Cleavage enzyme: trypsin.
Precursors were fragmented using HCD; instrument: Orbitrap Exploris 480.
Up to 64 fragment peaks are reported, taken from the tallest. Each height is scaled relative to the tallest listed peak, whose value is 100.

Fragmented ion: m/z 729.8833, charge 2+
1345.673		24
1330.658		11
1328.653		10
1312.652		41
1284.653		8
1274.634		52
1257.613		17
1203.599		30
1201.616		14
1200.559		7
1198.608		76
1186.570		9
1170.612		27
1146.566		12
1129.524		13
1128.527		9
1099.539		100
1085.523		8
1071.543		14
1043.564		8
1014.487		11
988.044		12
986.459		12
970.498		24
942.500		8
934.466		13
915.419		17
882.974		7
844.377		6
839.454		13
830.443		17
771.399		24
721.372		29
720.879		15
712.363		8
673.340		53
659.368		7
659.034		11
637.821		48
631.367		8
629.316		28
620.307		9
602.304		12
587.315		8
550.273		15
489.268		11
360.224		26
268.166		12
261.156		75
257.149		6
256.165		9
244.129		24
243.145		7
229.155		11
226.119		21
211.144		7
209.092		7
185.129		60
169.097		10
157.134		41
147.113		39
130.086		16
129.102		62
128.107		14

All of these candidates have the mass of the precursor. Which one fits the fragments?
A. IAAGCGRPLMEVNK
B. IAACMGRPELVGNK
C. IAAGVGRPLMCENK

Result: A, IAAGCGRPLMEVNK. b and y ions matched in the spectrum: 23 for A, 13 for B and 13 for C.

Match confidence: 0.99
Matched peaks:
ion	m/z
b11	1099.539
b12	1198.608
y2	261.156
y1-H2O	129.102
b2	185.129
y13++	673.340
y12	1274.634
y12++	637.821
b13	1312.652
a2	157.134
y1	147.113
y11	1203.599
p-NH3++	721.372
b7	629.316
a12	1170.612
y3	360.224
y2-NH3	244.129
b10	970.498
y13	1345.673
y12-NH3	1257.613
y7	830.443
y1-NH3	130.086
b11++	550.273
p-H2O++	720.879
a11	1071.543
b9	839.454
y11++	602.304
y10	1146.566
y4	489.268
y13-NH3	1328.653
b3	256.165
y11-NH3	1186.570
y5	620.307
a13	1284.653
a10	942.500
y9	1043.564
int. PL	211.144
y2-H2O	243.145